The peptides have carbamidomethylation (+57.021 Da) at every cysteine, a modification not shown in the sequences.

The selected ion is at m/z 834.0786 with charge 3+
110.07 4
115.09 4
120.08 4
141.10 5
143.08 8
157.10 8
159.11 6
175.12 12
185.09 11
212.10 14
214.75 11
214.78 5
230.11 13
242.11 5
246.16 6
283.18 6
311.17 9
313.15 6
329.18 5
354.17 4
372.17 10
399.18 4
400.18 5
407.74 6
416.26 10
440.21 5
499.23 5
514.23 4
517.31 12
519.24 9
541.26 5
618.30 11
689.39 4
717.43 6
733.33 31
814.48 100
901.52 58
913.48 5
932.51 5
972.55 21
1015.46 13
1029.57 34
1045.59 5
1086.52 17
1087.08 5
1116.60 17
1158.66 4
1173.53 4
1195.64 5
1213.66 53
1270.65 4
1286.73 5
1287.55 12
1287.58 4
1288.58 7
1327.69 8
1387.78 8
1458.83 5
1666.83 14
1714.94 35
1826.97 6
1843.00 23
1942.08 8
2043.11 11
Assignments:
175.12,y1
246.16,y2
416.26,y4
517.31,y5
717.43,y7
814.48,y8
407.74,y8²⁺
901.52,y9
972.55,y10
1029.57,y11
1116.60,y12
1213.66,y13
1327.69,y15
372.17,b3
519.24,b4
618.30,b5
733.33,b6
1015.46,b10
1173.53,b12
1287.58,b14
1195.64,y13-H2O
499.23,b10-H2O²⁺
157.10,internal PS-CO
185.09,internal PS
212.10,internal GGP
242.11,internal GPS
400.18,internal PSGAS
110.07,imm H
120.08,imm F
Possible sequences:
- FSHFVDPAGGASGGPSGASPSLTGLAR: 99%
Elemental formula: C109H166N32O36
Precursor error: -0.1 ppm
Explained intensity: 63%
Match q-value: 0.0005
Protein's organism: Brachypodium distachyon
Neutral mass: 2499.214 Da
Order not shown by the fragments: F1-H3, P7-G10, A11-S12, S21-L22, G24-L25

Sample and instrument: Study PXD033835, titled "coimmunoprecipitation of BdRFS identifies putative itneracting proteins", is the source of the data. Source organism: Brachypodium distachyon. Conditions of this sample: material: leaf; health: healthy; extract: co-immunoprecipitation eluate, in-gel trypsin digest. Proteins were cut into peptides with trypsin. Source instrument: Q Exactive HF. Fragments with a clear isotope pattern were recalculated as singly charged ions.